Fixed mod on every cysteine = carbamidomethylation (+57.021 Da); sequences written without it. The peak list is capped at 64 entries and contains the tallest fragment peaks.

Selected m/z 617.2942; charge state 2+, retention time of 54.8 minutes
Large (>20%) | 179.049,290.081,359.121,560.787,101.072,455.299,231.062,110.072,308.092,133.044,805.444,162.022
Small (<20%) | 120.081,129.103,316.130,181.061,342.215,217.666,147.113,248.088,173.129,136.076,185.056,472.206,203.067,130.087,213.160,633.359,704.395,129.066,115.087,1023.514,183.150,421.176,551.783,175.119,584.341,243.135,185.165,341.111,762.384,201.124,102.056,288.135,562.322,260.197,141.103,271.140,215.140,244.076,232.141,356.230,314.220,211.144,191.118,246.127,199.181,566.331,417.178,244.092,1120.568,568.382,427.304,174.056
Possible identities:
1. DDQLK[GG]VIEC 0.99
PTMs: a diglycine remnant of ubiquitin on K5; Chemical formula: C50H84N14O20S; Calculated monoisotopic mass: 1232.5707 Da; Cleavages seen: 6 of 8; Protein match: Multifunctional protein CAD (CAD, P27708); Protein positions: 1207-1215; Taxon: Homo sapiens; Termini: one end was not made by the enzyme; Order not fixed by the main ion series: K5-V6
Peaks accounted for:
179.049  y1
308.092  y2
421.176  y3
762.384  y5
231.062  b2
359.121  b3
472.206  b4
290.081  y2-H2O
341.111  b3-H2O
203.067  a2
455.299  int LK[GG]V
568.382  int LK[GG]VI
584.341  int K[GG]VIE
101.072  Q immonium
102.056  E immonium
133.044  C(cam) immonium

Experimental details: In terms of species, the sample is from Homo sapiens. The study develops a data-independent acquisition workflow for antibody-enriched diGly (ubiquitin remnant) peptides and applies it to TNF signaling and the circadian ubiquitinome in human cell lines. Recorded for this sample: strain: U2OS; material: cells; treatment: MG132 (proteasome inhibitor); dose: 10 µM; time: 4 h; medium: DMEM with 10% fetal bovine serum; extract: diGly (K-ε-GG) antibody enrichment; fraction: pool P2. Proteins were subjected to digestion with trypsin. The spectra come from Q Exactive, and fragmentation was by HCD.